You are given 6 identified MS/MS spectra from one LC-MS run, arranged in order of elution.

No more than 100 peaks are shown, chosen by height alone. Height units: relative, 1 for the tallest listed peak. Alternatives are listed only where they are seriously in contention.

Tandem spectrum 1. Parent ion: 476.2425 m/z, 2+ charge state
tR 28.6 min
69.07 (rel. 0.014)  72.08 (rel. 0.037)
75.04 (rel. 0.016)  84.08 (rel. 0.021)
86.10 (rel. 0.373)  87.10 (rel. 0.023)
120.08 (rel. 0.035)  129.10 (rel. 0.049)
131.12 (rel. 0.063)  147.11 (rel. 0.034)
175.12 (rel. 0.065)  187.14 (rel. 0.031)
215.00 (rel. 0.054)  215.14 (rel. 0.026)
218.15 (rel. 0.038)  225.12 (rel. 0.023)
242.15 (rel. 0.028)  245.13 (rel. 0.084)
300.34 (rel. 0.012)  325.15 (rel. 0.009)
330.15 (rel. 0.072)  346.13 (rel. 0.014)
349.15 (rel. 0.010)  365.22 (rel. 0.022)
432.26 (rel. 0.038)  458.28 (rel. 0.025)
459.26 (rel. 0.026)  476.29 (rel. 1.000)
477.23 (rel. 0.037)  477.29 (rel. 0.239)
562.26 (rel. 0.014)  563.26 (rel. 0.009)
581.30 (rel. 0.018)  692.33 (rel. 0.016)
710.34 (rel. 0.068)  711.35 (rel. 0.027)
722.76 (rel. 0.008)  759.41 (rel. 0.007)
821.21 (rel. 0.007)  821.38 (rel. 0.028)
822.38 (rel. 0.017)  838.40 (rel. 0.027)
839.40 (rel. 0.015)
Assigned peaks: 147.11: y1, 218.15: y2, 365.22: y3, 581.30: y5, 710.34: y6, 838.40: y7, 242.15: b2, 129.10: y1-18, 692.33: y6-18, 821.38: y7-17, 225.12: b2-17, 346.13: internal EDT, 84.08: immonium K-17, 86.10: immonium L/I, 120.08: immonium F, 87.10: immonium L/I+i, 711.35: y6+i, 822.38: y7-17+i, 839.40: y7+i
Leading candidate: IQEDTFAK 0.99
Elemental formula: C42H66N10O15
Matched intensity: 32%
Protein: PRE-binding protein (PF3D7_1011800, Q8IJS7)
Taxon: Plasmodium falciparum

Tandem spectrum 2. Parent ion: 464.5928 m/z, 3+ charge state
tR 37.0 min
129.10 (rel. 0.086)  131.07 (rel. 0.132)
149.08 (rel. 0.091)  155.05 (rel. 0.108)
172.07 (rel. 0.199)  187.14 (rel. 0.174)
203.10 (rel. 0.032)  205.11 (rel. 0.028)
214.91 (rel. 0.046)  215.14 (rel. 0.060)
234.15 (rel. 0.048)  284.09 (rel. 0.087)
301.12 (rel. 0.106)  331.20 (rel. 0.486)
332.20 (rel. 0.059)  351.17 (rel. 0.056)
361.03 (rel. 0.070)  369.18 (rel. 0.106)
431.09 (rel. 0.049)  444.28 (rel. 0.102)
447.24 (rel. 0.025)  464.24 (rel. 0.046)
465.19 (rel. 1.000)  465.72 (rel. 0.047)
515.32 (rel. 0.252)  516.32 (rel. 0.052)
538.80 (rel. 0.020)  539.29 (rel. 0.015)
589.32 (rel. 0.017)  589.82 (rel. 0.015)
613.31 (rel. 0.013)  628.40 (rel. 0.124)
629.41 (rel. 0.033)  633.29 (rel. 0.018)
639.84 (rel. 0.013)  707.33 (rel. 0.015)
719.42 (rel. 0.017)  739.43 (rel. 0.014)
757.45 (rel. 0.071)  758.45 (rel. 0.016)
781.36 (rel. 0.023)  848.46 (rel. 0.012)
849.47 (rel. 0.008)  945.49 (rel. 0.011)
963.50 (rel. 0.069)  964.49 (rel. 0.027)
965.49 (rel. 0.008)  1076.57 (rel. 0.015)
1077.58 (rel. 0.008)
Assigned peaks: 719.42: y6, 848.46: y7, 963.50: y8, 1076.57: y9, 538.80: y9(2+), 589.32: y10(2+), 639.84: y11(2+), 215.14: b2, 129.10: y1-18, 945.49: y8-18, 187.14: a2, 589.82: y10(2+)+i, 849.47: y7+i, 1077.58: y9+i
Leading candidate: LTTIDETKELTK 0.90
Elemental formula: C60H106N14O23
Matched intensity: 13%
Protein: Calcium-dependent protein kinase 4 (CDPK4, Q8IBS5)
Taxon: Plasmodium falciparum

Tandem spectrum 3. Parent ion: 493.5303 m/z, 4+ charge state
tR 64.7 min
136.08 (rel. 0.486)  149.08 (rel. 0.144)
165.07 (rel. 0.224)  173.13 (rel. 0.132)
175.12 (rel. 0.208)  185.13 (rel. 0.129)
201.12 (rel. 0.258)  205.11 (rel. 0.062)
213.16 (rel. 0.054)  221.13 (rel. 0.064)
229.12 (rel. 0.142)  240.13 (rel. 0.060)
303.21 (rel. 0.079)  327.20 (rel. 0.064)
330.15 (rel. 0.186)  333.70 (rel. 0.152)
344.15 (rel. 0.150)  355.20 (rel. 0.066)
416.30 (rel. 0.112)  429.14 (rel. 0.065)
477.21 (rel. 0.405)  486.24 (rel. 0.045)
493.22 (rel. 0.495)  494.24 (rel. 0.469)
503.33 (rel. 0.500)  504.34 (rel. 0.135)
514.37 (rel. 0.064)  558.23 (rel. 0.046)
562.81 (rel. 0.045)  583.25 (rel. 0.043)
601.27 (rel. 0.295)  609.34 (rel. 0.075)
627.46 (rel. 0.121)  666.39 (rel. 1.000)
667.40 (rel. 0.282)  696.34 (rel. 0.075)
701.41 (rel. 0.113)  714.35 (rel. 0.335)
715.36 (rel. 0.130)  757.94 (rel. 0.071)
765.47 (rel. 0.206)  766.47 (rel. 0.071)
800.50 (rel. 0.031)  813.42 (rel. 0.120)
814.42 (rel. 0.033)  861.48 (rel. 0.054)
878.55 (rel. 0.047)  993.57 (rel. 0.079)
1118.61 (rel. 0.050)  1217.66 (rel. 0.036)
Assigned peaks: 861.48: y7, 1118.61: y9, 1217.66: y10, 609.34: y10(2+), 701.41: y12(2+), 757.94: y13(2+), 229.12: b2, 344.15: b3, 201.12: a2
Leading candidate: IDDIIAIVEKEESIKQK 0.90
Elemental formula: C87H151N21O30
Matched intensity: 11%
Protein: Uncharacterized protein (PF3D7_1026000, Q8IJE1)
Taxon: Plasmodium falciparum

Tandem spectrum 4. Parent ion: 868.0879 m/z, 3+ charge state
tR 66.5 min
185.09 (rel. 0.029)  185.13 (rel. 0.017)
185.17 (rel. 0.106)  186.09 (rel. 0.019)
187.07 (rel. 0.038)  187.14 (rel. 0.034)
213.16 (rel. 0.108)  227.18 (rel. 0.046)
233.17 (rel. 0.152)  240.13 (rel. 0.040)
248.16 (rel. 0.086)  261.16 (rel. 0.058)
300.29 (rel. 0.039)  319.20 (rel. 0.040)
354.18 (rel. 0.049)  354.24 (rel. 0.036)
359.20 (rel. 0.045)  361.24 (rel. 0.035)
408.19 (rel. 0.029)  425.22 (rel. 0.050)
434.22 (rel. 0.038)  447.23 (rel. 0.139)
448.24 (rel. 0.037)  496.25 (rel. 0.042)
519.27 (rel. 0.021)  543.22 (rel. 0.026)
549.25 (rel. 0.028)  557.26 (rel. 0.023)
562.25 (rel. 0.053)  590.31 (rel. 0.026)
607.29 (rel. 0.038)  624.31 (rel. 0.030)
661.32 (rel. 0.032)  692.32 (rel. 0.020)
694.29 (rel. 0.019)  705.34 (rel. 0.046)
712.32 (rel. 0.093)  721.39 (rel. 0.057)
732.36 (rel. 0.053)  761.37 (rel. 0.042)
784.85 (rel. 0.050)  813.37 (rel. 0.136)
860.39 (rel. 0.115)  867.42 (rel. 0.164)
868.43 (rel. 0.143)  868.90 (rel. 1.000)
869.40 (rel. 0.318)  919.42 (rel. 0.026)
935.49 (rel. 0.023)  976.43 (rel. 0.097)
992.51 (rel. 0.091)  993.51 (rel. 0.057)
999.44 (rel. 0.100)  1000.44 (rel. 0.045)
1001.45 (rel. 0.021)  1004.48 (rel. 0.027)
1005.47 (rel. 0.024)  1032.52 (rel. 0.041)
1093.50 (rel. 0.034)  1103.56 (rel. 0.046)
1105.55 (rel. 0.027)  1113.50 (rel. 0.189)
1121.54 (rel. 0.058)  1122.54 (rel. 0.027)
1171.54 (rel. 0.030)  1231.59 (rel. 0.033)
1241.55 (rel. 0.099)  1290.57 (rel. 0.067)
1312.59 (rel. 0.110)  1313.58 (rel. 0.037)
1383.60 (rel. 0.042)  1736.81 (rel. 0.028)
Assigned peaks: 248.16: y2, 361.24: y3, 721.39: y6, 935.49: y8, 992.51: y9, 1121.54: y10, 1171.54: y20(2+), 261.16: b2, 590.31: y5-17, 1103.56: y10-18, 1231.59: y11-18, 1004.48: y17-18(2+), 732.36: b12-18(2+), 233.17: a2, 519.27: internal GWKF, 1122.54: y10+i
Leading candidate: FLQTSGWKFEEQEGDVNM[+15.9949]VLTK 0.90
Elemental formula: C116H176N28O38S
Matched intensity: 16%
Protein: Mitochondrial acidic protein MAM33, putative (PF3D7_1434800, Q8ILB6)
Taxon: Plasmodium falciparum

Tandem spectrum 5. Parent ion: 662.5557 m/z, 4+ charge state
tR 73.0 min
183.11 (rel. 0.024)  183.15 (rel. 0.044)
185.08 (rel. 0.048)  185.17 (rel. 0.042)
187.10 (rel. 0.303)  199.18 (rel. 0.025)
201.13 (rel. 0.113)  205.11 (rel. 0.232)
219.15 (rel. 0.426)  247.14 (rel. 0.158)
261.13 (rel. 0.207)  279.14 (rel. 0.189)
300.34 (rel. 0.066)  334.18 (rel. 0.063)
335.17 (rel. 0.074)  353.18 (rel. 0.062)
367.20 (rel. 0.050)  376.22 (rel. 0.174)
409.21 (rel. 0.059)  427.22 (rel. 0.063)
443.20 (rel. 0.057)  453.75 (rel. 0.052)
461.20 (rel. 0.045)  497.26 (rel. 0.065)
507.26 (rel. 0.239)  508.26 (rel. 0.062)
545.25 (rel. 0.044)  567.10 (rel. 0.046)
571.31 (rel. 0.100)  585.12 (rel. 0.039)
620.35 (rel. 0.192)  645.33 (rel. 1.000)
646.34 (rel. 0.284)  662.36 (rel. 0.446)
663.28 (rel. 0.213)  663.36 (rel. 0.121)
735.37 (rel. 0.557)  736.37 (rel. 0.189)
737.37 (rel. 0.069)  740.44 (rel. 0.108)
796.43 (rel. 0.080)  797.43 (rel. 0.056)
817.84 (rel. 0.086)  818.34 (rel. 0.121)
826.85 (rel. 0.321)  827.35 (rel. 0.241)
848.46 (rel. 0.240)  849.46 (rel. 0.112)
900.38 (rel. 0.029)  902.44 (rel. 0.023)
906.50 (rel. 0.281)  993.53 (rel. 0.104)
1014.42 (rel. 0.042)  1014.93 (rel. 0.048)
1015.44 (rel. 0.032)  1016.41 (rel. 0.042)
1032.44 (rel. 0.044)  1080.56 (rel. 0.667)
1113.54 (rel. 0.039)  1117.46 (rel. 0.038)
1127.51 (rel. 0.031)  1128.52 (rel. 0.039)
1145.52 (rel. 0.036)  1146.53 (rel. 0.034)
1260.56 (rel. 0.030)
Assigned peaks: 376.22: y3, 507.26: y4, 620.35: y5, 735.37: y6, 848.46: y7, 1032.44: b9, 1145.52: b10, 1260.56: b11, 826.85: b14(2+), 900.38: b15(2+), 1014.42: b9-18, 1127.51: b10-18, 817.84: b14-18(2+), 818.34: b14-17(2+), 461.20: internal DIMT, 508.26: y4+i, 736.37: y6+i, 827.35: b14(2+)+i, 849.46: y7+i, 1128.52: b10-18+i
Leading candidate: EYDKTNSGHIDYNDFLDIMTQK 0.90
Elemental formula: C115H171N29O41S
Matched intensity: 31%

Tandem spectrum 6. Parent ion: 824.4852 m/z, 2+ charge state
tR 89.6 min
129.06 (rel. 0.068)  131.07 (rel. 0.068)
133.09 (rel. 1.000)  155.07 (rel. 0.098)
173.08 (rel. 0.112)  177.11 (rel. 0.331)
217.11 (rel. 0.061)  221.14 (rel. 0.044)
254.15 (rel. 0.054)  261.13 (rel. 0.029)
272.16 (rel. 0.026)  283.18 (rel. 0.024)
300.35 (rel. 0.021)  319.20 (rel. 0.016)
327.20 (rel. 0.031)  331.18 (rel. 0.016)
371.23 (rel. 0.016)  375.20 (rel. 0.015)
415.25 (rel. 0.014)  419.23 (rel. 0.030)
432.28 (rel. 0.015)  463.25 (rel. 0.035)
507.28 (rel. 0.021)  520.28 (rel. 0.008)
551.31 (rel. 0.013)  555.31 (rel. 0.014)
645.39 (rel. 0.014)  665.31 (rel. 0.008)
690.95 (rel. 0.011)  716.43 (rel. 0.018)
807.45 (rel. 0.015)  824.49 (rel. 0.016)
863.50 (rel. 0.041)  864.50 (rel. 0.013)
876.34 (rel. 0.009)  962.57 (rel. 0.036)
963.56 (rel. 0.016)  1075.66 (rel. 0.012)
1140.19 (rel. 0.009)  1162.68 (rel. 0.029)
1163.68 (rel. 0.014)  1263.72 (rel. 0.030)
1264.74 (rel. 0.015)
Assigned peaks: 319.20: y3, 432.28: y4, 645.39: y6, 716.43: y7, 863.50: y8, 962.57: y9, 1075.66: y10, 1162.68: y11, 1263.72: y12, 272.16: b3, 415.25: y4-17, 254.15: b3-18, 555.31: b6-18, 824.49: prec(2+), 864.50: y8+i, 1163.68: y11+i
Leading candidate: LSAITSLVFANVIATK 0.90
Elemental formula: C76H130N18O22
Matched intensity: 15%
Protein: H(+)-exporting diphosphatase (PF3D7_1456800, Q8IKR1)
Taxon: Plasmodium falciparum

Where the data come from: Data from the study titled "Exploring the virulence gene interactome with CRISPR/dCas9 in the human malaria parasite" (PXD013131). Biological source: Plasmodium falciparum 3D7. Protein digestion was performed with trypsin. Note that the data were acquired on Q Exactive HF-X with HCD fragmentation.